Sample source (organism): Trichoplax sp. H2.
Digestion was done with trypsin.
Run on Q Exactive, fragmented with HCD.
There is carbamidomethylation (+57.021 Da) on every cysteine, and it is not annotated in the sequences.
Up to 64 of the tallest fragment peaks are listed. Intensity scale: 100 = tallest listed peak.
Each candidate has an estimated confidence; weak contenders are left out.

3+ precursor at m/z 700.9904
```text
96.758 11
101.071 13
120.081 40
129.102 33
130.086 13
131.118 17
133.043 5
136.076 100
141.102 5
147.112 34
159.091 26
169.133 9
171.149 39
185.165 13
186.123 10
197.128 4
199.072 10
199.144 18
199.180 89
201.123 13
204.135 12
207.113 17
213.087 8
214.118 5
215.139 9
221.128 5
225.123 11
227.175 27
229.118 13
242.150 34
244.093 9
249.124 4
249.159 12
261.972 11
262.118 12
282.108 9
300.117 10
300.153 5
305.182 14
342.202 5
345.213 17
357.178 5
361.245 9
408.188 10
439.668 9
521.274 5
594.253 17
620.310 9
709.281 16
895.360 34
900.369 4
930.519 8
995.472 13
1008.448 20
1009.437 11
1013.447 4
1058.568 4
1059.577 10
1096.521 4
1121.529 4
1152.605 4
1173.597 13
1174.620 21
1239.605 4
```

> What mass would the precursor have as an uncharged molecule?
2099.949 Da; that is (m/z − 1.00728) times 3.

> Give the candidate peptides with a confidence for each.
VVTGSGDNSYIIWDCETGK
ID confidence: 99%

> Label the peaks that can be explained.
147.112 y1 | 204.135 y2 | 305.182 y3 | 594.253 y5 | 709.281 y6 | 895.360 y7 | 1008.448 y8 | 1121.529 y9 | 199.144 b2 | 129.102 y1-H2O | 130.086 y1-NH3 | 186.123 y2-H2O | 439.668 y7-NH3²⁺ | 171.149 a2 | 133.043 immonium C(cam) | 136.076 immonium Y | 159.091 immonium W

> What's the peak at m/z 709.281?
mz=709.281; ion=y6; description=the last 6 residues (DCETGK), charge 1+

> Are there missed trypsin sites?
There are none.

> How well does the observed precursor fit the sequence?
Calc. m/z 700.9896, error +1.1 ppm.